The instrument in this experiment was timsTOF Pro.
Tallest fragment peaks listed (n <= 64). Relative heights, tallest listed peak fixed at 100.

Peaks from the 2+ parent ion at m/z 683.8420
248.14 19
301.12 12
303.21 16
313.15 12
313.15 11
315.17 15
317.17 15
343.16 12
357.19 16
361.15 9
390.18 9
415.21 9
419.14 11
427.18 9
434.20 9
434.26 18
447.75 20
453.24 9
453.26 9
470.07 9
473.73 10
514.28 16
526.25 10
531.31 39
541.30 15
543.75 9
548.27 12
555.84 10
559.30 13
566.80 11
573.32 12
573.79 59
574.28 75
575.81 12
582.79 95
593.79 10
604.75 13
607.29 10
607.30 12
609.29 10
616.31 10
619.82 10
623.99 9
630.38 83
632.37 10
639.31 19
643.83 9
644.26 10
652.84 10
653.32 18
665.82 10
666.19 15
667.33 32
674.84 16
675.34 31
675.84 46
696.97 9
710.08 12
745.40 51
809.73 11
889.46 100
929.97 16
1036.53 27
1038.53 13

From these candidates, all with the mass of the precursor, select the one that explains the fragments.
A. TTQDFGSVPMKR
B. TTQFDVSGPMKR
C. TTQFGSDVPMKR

C, namely TTQFGSDVPMKR. b and y ions with a match: 6 for A, 6 for B and 8 for C.

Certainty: 99%
Interpreted peaks: y2 (303.21), b3-H2O (313.15), int PMK (357.19), int TQFG (434.20), y3 (434.26), y4-NH3 (514.28), y4 (531.31), y10-H2O(2+) (573.79), y10-NH3(2+) (574.28), y10(2+) (582.79), y5 (630.38), precursor-H2O(2+) (674.84), precursor-NH3(2+) (675.34), precursor-NH3(2+)+i (675.84), y6 (745.40), y8 (889.46), y9 (1036.53)